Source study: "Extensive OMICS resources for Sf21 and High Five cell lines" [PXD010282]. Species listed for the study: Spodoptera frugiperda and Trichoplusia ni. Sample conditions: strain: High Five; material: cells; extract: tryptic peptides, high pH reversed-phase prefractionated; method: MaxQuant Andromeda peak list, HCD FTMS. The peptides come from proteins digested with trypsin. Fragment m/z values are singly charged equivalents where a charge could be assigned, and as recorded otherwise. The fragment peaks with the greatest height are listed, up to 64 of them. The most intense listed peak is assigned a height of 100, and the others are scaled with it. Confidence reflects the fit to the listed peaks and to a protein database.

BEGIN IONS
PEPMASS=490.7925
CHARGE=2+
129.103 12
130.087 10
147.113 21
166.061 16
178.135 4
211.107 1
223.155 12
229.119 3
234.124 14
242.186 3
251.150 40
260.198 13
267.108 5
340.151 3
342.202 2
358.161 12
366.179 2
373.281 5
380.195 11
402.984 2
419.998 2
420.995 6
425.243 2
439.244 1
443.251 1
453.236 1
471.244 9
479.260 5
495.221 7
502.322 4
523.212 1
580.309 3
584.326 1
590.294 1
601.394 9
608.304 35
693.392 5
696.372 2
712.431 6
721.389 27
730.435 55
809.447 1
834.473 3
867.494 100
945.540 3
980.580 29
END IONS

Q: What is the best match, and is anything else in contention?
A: LHEVEILK [near certain]

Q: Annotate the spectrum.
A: 147.113 [y(1)], 260.198 [y(2)], 373.281 [y(3)], 502.322 [y(4)], 601.394 [y(5)], 730.435 [y(6)], 867.494 [y(7)], 251.150 [b(2)], 380.195 [b(3)], 479.260 [b(4)], 608.304 [b(5)], 721.389 [b(6)], 834.473 [b(7)], 129.103 [y(1)-18], 130.087 [y(1)-17], 242.186 [y(2)-18], 712.431 [y(6)-18], 425.243 [y(7)-18^2+], 590.294 [b(5)-18], 223.155 [a(2)], 580.309 [a(5)], 693.392 [a(6)], 980.580 [parent], 211.107 [int EV-18], 229.119 [int EV], 267.108 [int HE], 340.151 [int EVE-18], 342.202 [int VEI], 358.161 [int EVE], 366.179 [int HEV], 471.244 [int EVEI], 495.221 [int HEVE]

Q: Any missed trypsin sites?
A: No, none.

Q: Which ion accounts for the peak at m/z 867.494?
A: The annotation at m/z 867.494 is y(7), which stands for the last 7 residues (HEVEILK), charge 1+.